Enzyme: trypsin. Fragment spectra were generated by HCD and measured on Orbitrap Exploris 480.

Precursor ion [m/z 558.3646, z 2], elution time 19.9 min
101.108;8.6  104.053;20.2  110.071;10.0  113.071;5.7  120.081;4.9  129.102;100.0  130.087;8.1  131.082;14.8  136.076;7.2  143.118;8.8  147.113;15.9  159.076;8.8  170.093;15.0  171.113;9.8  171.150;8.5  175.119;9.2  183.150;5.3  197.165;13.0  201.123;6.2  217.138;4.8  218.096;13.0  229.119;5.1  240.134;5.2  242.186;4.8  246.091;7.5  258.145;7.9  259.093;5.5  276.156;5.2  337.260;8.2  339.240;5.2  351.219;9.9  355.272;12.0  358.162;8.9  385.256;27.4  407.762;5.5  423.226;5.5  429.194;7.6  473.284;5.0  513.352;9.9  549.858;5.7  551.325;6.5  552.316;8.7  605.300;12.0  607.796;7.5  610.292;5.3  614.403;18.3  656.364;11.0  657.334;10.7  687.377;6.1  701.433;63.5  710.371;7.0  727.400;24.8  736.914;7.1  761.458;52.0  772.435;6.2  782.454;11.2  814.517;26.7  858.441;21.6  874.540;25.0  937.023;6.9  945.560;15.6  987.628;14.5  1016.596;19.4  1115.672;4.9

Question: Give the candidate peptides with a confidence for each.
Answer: KLLPIKFEK (almost certain)

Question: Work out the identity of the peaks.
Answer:
y1+	147.113
y2+	276.156
y3+	423.226
y4+	551.325
y6+	761.458
y7+	874.540
y8+	987.628
b2+	242.186
b3+	355.272
y1-H2O+	129.102
y1-NH3+	130.087
y2-H2O+	258.145
b3-H2O+	337.260
a1+	101.108
precursor-NH3++	549.858
internal PIK	339.240
immonium F	120.081
Likely interfering peptide: KAVEEVAMISTKPLR (3+), giving y1+ 175.119, y3+ 385.256, y4+ 513.352, y5+ 614.403, b6+ 656.364, y6+ 701.433, b7+ 727.400, y7+ 814.517, b8+ 858.441, y8+ 945.560, y9+ 1016.596